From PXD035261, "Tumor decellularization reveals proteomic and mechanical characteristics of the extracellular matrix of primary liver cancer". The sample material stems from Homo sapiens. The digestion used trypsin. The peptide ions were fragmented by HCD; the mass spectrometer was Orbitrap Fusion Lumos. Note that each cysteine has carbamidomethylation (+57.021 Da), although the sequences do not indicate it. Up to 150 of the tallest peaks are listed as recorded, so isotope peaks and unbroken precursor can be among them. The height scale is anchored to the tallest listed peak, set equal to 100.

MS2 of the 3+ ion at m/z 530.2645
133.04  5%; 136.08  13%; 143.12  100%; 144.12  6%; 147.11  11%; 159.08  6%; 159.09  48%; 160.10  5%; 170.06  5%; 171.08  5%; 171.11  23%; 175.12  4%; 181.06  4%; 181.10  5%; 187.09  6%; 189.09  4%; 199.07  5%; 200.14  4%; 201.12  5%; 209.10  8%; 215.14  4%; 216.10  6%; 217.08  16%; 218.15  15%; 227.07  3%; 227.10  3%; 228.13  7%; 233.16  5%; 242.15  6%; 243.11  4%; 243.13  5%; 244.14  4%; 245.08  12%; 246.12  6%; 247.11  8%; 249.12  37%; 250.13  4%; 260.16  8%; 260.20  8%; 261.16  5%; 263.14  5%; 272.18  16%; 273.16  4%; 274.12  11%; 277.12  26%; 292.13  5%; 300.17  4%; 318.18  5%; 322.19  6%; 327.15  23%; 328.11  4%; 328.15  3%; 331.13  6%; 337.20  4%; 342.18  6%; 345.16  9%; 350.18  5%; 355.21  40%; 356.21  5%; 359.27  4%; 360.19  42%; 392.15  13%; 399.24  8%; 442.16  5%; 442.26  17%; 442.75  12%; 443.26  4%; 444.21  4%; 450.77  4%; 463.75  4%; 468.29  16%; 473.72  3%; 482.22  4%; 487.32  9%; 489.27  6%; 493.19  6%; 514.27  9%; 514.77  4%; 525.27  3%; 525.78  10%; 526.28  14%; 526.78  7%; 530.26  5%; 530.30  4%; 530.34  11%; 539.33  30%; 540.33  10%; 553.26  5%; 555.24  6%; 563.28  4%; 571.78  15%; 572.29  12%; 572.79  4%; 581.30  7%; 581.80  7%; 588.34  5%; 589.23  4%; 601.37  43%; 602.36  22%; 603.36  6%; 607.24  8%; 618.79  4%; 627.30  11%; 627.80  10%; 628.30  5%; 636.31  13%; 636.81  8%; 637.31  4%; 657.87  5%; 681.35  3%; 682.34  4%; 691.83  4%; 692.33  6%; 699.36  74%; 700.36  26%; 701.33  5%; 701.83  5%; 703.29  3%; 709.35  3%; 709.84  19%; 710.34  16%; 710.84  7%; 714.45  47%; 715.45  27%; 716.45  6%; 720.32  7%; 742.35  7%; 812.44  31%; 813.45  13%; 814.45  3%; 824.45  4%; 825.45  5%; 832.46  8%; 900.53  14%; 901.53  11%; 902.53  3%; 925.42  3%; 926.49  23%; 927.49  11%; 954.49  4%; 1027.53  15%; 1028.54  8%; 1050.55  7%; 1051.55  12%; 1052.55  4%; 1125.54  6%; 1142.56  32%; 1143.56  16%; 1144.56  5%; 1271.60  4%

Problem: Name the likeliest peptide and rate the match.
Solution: GLFEDTNLCAIHAK, very strong

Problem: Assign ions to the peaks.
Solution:
147.11: y1
218.15: y2
355.21: y3
468.29: y4
539.33: y5
699.36: y6
350.18: y6++
812.44: y7
926.49: y8
463.75: y8++
1027.53: y9
514.27: y9++
1142.56: y10
571.78: y10++
1271.60: y11
636.31: y11++
709.84: y12++
171.11: b2
318.18: b3
200.14: y2-H2O
201.12: y2-NH3
337.20: y3-H2O
682.34: y6-NH3
1125.54: y10-NH3
563.28: y10-NH3++
627.30: y11-H2O++
701.33: y12-NH3++
300.17: b3-H2O
143.12: a2
530.26: p+++
189.09: int DT-CO
199.07: int DT-H2O
209.10: int HA
216.10: int TN
217.08: int DT
227.07: int ED-H2O
228.13: int NL
245.08: int ED
249.12: int FE-CO
277.12: int FE
322.19: int AIH
331.13: int DTN
345.16: int LCA
392.15: int FED
444.21: int DTNL
482.22: int CAIH
493.19: int FEDT
133.04: imm. C(cam)
144.12: a2 isotope
250.13: int FE-CO isotope
356.21: y3 isotope
514.77: y9++ isotope
540.33: y5 isotope
572.29: y10++ isotope
572.79: y10++ 2nd isotope
627.80: y11-H2O++ isotope
628.30: y11-H2O++ 2nd isotope
636.81: y11++ isotope
637.31: y11++ 2nd isotope
700.36: y6 isotope
701.83: y12-NH3++ isotope
710.34: y12++ isotope
710.84: y12++ 2nd isotope
813.45: y7 isotope
814.45: y7 2nd isotope
927.49: y8 isotope
1028.54: y9 isotope
1143.56: y10 isotope
1144.56: y10 2nd isotope

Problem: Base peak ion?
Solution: Assignment for m/z 143.12: a2, i.e. the first 2 residues (GL), charge 1+, minus CO.

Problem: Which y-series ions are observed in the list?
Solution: y1, y2, y3, y4, y5, y6, y7, y8, y9, y10, y11 and y12.